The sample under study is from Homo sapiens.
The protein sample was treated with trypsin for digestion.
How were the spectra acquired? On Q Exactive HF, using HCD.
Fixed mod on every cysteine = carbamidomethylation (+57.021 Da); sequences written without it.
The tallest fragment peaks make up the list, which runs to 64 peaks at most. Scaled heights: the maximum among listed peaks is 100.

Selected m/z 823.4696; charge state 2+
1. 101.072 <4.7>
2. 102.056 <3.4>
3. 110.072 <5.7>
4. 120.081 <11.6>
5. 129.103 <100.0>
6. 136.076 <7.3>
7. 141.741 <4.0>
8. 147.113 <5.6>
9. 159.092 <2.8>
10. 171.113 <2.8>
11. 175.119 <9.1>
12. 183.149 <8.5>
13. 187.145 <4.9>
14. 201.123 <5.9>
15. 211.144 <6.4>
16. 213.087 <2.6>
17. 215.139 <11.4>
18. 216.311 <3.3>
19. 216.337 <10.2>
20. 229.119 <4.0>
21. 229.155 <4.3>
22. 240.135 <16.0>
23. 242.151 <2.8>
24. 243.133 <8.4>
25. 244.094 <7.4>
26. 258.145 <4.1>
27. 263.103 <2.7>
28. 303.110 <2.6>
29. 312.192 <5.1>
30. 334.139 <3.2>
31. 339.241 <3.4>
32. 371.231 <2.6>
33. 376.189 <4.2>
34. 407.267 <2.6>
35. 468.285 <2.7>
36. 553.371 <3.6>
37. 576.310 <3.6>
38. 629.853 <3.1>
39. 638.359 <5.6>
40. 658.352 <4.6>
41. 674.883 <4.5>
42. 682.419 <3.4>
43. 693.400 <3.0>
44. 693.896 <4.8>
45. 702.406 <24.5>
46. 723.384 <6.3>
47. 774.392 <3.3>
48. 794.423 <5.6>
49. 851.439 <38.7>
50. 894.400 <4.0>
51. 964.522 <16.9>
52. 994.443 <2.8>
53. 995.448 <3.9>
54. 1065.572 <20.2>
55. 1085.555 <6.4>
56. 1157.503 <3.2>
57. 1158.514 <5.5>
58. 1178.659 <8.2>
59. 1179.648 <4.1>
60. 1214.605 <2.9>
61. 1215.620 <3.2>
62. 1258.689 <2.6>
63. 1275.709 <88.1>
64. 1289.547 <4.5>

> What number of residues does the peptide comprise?
Residue count: 15.

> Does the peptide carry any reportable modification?
None to report.

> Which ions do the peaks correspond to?
175.119 -> y1 +R | 376.189 -> y3 +NS | 576.310 -> y5 +SL | 723.384 -> y6 +F | 794.423 -> y7 +A | 851.439 -> y8 +G | 964.522 -> y9 +I | 1065.572 -> y10 +T | 1178.659 -> y11 +L | 1275.709 -> y12 +P | 638.359 -> y12++ | 702.406 -> y13++ +K | 243.133 -> b2 +LE | 371.231 -> b3 +K | 468.285 -> b4 +P | 682.419 -> b6 +LT | 1258.689 -> y12-NH3 | 629.853 -> y12-NH3++ | 693.400 -> y13-H2O++ | 693.896 -> y13-NH3++ | 215.139 -> a2 | 171.113 -> int. IG | 183.149 -> int. PL-CO | 201.123 -> int. SL | 211.144 -> int. PL | 240.135 -> int. EK-H2O | 242.151 -> int. IGA | 258.145 -> int. EK | 312.192 -> int. PLT | 339.241 -> int. KPL | 102.056 -> imm E | 120.081 -> imm F

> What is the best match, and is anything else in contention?
LEKPLTIGAFSLNSR
Estimated confidence: almost certain